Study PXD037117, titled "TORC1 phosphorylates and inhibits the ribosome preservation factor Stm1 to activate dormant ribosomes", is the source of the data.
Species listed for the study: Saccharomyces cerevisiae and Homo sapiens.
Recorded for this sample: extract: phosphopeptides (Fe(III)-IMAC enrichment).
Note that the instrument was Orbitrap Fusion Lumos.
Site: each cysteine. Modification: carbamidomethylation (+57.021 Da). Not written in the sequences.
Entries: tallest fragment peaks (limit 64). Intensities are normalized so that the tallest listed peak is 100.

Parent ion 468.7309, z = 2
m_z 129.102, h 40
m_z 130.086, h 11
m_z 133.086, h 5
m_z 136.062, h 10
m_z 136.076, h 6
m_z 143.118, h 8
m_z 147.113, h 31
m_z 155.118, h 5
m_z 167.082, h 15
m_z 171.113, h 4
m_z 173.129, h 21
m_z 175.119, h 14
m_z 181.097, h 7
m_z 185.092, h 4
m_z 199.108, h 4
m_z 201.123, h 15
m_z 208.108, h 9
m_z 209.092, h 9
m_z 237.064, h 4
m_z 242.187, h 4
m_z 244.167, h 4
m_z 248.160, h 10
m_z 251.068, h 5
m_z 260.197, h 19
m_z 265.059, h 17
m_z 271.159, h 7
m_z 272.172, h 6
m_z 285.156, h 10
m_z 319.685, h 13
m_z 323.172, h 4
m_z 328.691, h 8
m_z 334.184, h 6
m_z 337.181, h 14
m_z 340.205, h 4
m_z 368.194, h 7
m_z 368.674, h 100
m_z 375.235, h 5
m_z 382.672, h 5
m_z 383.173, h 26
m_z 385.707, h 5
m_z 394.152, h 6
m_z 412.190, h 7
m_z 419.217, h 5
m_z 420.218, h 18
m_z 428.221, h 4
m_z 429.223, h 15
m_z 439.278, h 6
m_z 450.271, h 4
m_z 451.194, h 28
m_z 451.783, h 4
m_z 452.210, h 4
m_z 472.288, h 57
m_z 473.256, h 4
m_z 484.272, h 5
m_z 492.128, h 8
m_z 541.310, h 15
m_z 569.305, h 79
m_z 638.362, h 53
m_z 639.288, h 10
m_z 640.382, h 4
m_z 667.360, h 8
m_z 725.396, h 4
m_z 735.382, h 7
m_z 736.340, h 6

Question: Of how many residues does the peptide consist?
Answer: It has 8 residues.

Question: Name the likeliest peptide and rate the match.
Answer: {"LSPS(+79.97)PSLR": "almost certain"}

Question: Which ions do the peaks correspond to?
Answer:
a2: 173.129
y1: 175.119
b2: 201.123
y5-98^2+: 271.159
y6-98^2+: 319.685
y6^2+: 368.674
y3: 375.235
y7^2+: 412.190
y4: 472.288
y5-98: 541.310
y6-98: 638.362
y5: 639.288
y7-98: 725.396
y6: 736.340

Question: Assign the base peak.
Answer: The signal at m/z 368.674 corresponds to y6^2+, namely the last 6 residues (PSPSLR), charge 2+.

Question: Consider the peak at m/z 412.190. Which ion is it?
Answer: Assignment for m/z 412.190: y7^2+, i.e. the last 7 residues (SPSPSLR), charge 2+.

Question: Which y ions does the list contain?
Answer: y1, y3, y4, y5, y6 and y7.